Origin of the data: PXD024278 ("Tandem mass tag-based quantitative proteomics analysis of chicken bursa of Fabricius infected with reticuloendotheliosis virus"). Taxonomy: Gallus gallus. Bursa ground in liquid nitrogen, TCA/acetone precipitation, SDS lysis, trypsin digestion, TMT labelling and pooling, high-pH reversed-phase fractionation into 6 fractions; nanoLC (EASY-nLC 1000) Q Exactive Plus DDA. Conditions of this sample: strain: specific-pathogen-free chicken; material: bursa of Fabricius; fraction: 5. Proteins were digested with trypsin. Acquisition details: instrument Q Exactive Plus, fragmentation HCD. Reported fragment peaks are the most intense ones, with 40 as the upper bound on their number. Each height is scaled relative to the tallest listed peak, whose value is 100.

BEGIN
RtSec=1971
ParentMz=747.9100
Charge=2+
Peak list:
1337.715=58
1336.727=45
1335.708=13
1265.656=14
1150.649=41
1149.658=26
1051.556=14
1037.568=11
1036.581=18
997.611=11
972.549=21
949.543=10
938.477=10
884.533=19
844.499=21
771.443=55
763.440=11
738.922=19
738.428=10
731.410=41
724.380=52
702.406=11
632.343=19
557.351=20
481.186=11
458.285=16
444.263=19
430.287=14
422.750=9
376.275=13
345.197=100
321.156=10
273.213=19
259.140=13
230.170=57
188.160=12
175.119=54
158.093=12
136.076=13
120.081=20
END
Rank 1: (tmt)-DVIVDLLC(cam)YR
Match confidence: very high, 99%
Mods: a TMT 6/10/11-plex tag on the N-terminus and carbamidomethylation on C8; Theoretical neutral mass: 1493.8115 Da; Precursor error: -4.0 ppm; Backbone bonds with an ion: 7 of 9; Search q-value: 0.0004; Protein's organism: Gallus gallus; Order not fixed by the main ion series: V4-D5, C8-Y9
Peak identities: 175.12 = y1, 724.38 = y5, 938.48 = y7, 1051.56 = y8, 345.20 = b1, 444.26 = b2, 557.35 = b3, 771.44 = b5, 884.53 = b6, 997.61 = b7, 158.09 = y1-NH3, 321.16 = y2-NH3, 481.19 = y3-NH3, 136.08 = Imm-Y, 230.17 = tag ion